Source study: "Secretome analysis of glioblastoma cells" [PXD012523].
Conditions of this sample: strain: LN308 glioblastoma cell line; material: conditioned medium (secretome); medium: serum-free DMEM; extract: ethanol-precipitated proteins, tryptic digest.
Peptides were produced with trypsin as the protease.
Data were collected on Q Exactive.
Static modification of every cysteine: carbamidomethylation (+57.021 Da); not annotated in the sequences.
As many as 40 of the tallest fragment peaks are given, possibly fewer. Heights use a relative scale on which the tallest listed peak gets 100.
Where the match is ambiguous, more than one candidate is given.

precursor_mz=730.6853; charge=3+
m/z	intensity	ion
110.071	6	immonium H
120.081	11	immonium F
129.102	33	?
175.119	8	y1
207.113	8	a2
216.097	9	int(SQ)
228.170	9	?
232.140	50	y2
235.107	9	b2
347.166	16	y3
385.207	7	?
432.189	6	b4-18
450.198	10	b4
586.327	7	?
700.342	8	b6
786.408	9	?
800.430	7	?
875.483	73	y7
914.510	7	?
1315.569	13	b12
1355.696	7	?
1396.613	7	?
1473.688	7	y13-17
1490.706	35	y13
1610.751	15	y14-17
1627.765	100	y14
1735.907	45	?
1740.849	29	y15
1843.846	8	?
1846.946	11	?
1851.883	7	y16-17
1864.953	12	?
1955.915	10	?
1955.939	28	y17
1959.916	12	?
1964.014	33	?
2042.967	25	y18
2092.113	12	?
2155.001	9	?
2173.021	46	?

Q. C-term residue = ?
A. Arginine, i.e. R.

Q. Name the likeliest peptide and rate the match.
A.
- FSSQIHNNGQSDFRPKN[+0.9840]GR - almost certain, 99%

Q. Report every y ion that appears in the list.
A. y1, y2, y3, y7, y13, y14, y15, y17 and y18.

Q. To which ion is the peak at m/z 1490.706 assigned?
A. m/z 1490.706 is labelled y13, which refers to the last 13 residues (NNGQSDFRPKNGR), charge 1+.

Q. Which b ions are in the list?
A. b2, b4, b6 and b12.

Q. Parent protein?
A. Lysyl oxidase homolog 2 (LOXL2, Q9Y4K0), residues 599 to 617.